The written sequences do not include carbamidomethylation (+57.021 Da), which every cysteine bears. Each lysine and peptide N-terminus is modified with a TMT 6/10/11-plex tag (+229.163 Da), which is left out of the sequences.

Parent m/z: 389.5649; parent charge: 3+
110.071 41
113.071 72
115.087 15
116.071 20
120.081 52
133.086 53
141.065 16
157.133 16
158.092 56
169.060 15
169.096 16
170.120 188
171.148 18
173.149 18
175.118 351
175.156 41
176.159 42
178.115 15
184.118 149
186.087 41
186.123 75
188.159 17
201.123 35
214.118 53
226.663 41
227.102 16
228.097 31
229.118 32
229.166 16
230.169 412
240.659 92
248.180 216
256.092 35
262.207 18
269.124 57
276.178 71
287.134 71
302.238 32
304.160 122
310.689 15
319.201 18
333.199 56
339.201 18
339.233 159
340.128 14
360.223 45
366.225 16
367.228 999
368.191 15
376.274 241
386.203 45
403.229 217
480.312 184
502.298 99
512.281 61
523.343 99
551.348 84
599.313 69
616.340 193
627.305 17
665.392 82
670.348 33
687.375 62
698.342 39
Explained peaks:
* 110.071 = Imm-H
* 158.092 = y1-17
* 175.118 = y1
* 184.118 = b1^2+
* 186.087 = int AN
* 186.123 = int NV-28
* 201.123 = int VE-28
* 214.118 = int NV
* 229.118 = int VE
* 230.169 = tag ion
* 240.659 = b2^2+
* 276.178 = b3^2+
* 287.134 = y2-17
* 304.160 = y2
* 333.199 = b4^2+
* 339.233 = a1
* 367.228 = b1
* 386.203 = y3-17
* 403.229 = y3
* 480.312 = b2
* 502.298 = y4
* 551.348 = b3
* 599.313 = y5-17
* 616.340 = y5
* 665.392 = b4
* 670.348 = y6-17
* 687.375 = y6
Proposed sequence: HLANVVER, probability 99%
Molecular formula: C48[13C]4H88N15[15N]O14; Calculated monoisotopic mass: 1165.6770 Da; Error: -3.6 ppm; Intensity explained: 70%; Bond coverage: 7 of 7; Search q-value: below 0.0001

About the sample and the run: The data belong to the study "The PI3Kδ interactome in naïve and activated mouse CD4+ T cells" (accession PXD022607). Sampled organism(s): Mus musculus. The protease here was trypsin. Spectra from Q Exactive Plus, fragmentation method HCD.